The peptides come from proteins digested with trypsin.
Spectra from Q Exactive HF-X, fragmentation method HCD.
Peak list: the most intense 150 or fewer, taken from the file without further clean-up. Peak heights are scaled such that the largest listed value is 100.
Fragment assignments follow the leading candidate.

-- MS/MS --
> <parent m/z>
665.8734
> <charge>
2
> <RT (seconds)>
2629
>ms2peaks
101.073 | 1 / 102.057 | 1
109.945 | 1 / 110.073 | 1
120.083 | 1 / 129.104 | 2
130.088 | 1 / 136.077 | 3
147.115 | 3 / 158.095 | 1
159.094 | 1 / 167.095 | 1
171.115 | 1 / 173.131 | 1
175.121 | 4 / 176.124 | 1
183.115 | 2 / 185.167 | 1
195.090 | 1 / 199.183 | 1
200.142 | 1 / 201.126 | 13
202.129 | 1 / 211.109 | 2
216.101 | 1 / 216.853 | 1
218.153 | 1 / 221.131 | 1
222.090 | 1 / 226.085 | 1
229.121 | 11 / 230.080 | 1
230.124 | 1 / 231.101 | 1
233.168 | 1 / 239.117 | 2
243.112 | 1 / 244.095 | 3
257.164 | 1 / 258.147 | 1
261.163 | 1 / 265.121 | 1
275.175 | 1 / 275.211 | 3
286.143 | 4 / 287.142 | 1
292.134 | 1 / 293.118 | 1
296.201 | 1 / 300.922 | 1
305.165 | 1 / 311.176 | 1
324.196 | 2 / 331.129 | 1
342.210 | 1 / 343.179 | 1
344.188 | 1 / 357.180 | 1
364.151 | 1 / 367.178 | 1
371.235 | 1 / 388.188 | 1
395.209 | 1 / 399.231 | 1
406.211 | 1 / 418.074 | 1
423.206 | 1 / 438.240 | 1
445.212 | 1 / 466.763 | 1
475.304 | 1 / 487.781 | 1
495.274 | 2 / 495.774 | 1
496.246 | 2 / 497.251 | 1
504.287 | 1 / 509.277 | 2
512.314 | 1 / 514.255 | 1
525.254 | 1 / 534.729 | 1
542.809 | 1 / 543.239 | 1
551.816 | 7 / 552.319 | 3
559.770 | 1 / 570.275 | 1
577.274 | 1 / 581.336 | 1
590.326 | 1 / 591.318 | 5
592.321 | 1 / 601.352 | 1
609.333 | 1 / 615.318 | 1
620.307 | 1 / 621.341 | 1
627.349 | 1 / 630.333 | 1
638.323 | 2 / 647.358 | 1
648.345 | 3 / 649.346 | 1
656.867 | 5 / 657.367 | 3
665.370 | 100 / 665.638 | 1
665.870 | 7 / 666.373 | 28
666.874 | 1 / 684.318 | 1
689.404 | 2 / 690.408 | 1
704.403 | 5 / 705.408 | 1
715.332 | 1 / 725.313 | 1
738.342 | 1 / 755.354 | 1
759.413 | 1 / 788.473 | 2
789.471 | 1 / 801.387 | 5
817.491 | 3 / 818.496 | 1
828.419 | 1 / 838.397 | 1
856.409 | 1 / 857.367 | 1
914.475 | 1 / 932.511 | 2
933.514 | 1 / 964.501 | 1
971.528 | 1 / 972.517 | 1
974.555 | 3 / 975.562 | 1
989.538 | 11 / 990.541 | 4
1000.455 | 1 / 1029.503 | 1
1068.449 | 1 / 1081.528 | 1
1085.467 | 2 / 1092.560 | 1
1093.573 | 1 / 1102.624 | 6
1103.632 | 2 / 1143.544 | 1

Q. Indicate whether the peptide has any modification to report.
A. No, there is none to report.

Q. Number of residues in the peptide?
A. 12 amino acid residues.

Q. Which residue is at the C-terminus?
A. Lysine, i.e. K.

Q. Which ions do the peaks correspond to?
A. a1 at 102.057 | y1-H2O at 129.104 | y1-NH3 at 130.088 | y1 at 147.115 | int IG at 171.115 | a2 at 201.126 | a2 iso1 at 202.129 | b2-H2O at 211.109 | b2 at 229.121 | int ND at 230.080 | b2 iso1 at 230.124 | y2 at 275.211 | int IGD at 286.143 | b3-H2O at 324.196 | b3 at 342.210 | y6-NH3++ at 344.188 | a4 at 371.235 | b4 at 399.231 | int SNDK at 445.212 | y8++ at 466.763 | y9++ at 495.274 | y9++ iso1 at 495.774 | b5-H2O at 496.246 | b5-H2O iso1 at 497.251 | y4 at 504.287 | b5 at 514.255 | y10-H2O++ at 542.809 | y10++ at 551.816 | y10++ iso1 at 552.319 | y5 at 591.318 | y5 iso1 at 592.321 | y11++ at 601.352 | b6-H2O at 609.333 | b6 at 627.349 | parent-H2O++ at 656.867 | parent-H2O++ iso1 at 657.367 | parent++ at 665.870 | y6 at 704.403 | y6 iso1 at 705.408 | y7 at 817.491 | y7 iso1 at 818.496 | y8 at 932.511 | y8 iso1 at 933.514 | y9-H2O at 971.528 | y9-NH3 at 972.517 | y9 at 989.538 | y9 iso1 at 990.541 | y10 at 1102.624 | y10 iso1 at 1103.632

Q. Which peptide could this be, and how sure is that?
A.
1. EVIGDILSNDKK - almost certain